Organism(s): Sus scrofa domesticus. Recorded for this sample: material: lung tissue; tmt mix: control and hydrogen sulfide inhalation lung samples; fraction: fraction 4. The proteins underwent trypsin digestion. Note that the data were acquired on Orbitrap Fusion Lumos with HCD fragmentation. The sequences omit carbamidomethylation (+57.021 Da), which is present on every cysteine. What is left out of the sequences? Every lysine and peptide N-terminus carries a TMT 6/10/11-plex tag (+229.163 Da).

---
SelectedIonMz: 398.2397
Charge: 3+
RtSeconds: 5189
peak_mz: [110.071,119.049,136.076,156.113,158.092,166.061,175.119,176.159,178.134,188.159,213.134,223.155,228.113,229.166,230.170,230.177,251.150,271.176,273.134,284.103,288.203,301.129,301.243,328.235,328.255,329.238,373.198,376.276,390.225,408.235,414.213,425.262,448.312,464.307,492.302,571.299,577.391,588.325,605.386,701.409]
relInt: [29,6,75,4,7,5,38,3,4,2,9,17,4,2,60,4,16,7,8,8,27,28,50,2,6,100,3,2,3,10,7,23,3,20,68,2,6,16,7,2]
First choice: VYIYHLR
Match probability: 0.99
Other possibilities: none found
PTMs: only the fixed ones
Matched intensity: 91%
Backbone bonds with an ion: 6 of 6
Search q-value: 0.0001
Peak annotations: 110.071 (Imm-H), 136.076 (Imm-Y), 158.092 (y1-NH3), 175.119 (y1), 213.134 (y3²⁺), 223.155 (int HL-CO), 230.170 (tag ion), 251.150 (int HL), 271.176 (y2-NH3), 273.134 (int YH-CO), 288.203 (y2), 301.129 (int YH), 301.243 (a1), 329.238 (b1), 408.235 (y3-NH3), 414.213 (int IYH), 425.262 (y3), 464.307 (a2), 492.302 (b2), 571.299 (y4-NH3), 577.391 (a3), 588.325 (y4), 605.386 (b3), 701.409 (y5)